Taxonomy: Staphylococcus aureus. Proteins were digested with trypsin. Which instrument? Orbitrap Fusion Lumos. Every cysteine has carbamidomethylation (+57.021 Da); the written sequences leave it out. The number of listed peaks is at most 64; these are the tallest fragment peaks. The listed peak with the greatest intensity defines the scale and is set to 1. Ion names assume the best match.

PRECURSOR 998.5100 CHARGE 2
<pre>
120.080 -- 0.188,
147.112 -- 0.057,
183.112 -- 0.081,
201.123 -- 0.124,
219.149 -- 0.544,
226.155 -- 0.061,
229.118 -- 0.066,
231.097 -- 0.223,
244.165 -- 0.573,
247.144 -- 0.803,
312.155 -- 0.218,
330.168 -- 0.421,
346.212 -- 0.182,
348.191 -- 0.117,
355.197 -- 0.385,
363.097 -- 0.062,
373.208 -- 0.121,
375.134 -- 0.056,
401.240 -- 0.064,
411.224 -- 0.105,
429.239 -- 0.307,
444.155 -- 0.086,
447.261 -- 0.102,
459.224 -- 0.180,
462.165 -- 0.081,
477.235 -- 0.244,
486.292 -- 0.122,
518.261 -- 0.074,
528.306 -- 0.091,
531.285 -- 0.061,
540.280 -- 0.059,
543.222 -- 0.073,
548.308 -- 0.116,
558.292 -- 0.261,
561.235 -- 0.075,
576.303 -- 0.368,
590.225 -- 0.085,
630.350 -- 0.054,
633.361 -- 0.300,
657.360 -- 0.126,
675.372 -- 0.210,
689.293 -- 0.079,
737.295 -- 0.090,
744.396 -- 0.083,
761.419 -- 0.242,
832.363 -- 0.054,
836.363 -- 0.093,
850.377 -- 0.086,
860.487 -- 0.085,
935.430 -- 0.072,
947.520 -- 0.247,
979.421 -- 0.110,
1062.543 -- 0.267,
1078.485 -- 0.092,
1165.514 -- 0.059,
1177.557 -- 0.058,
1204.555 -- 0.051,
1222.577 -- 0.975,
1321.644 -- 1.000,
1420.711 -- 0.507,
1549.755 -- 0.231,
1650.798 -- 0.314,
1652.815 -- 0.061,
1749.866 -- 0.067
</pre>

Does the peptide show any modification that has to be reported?
Modifications to report: none.

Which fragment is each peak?
147.11 (y1 +K), 244.17 (y2 +P), 373.21 (y3 +E), 486.29 (y4 +L), 633.36 (y5 +F), 761.42 (y6 +Q), 860.49 (y7 +V), 947.52 (y8 +S), 1062.54 (y9 +D), 1222.58 (y10 +C), 1321.64 (y11 +V), 1420.71 (y12 +V), 1549.76 (y13 +E), 1650.80 (y14 +T), 1749.87 (y15 +V), 247.14 (b2 +VF), 346.21 (b3 +V), 447.26 (b4 +T), 576.30 (b5 +E), 675.37 (b6 +V), 226.16 (y2-H2O), 355.20 (y3-H2O), 744.40 (y6-NH3), 1204.56 (y10-H2O), 558.29 (b5-H2O), 657.36 (b6-H2O), 219.15 (a2), 548.31 (a5), 183.11 (internal VT-H2O), 201.12 (internal VT), 229.12 (internal EV), 231.10 (internal TE), 312.16 (internal VTE-H2O), 330.17 (internal VTE), 348.19 (internal FVT), 363.10 (internal CDS), 375.13 (internal VCD), 462.17 (internal VCDS), 477.24 (internal FVTE), 518.26 (internal QFLE), 120.08 (imm(F))

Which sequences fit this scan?
VFVTEVVCDSVQFLEPK
Certainty: 0.99

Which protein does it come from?
Single-stranded DNA-binding protein (ssbA, A0A0D1JHQ1), residues 90 to 106; number of other genes with the same peptide: 4.

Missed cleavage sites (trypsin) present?
None present.